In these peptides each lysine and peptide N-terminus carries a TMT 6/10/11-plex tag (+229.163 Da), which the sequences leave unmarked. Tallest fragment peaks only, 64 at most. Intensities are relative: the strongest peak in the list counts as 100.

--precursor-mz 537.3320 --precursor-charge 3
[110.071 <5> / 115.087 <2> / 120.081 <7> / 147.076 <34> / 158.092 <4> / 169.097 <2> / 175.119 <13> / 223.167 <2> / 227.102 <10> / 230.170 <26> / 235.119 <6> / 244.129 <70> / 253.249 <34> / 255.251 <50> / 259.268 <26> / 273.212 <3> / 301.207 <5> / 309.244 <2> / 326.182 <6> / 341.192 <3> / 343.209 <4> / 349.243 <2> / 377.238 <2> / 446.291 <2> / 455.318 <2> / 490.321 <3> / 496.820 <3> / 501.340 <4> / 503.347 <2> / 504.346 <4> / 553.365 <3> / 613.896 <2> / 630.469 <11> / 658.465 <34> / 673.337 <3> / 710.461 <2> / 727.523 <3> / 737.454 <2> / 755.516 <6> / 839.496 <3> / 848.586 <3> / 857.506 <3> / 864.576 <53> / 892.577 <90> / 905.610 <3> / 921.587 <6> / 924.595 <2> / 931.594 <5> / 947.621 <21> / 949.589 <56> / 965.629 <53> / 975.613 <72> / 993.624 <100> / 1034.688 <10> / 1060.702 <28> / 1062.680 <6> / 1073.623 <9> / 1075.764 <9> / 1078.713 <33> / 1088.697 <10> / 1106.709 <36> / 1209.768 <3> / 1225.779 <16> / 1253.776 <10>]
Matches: {"AKPHTIFLPQ": "99%"}
Molecular formula: C71[13C]8H126N16[15N]2O17
Monoisotopic mass: 1608.9757 Da
Precursor mass error: -1.0 ppm
Explained intensity: 67%
Backbone bonds with an ion: 9 of 9
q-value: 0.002
Stretches of unproven order: none
Peak labels: 147.08 y1, 244.13 y2, 301.21 b1, 658.47 b2, 755.52 b3, 892.58 b4, 993.62 b5, 1106.71 b6, 1253.78 b7, 227.10 y2-NH3, 975.61 b5-H2O, 1088.70 b6-H2O, 273.21 a1, 630.47 a2, 727.52 a3, 864.58 a4, 965.63 a5, 1078.71 a6, 1225.78 a7, 235.12 int. PH, 455.32 int. KP, 110.07 imm(H), 120.08 imm(F), 230.17 intact tag

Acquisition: The sample under study is from Lathyrus oleraceus subsp. oleraceus. The sample: material: seed protein isolate. Proteins were cut into peptides with trypsin. Instrument = Q Exactive.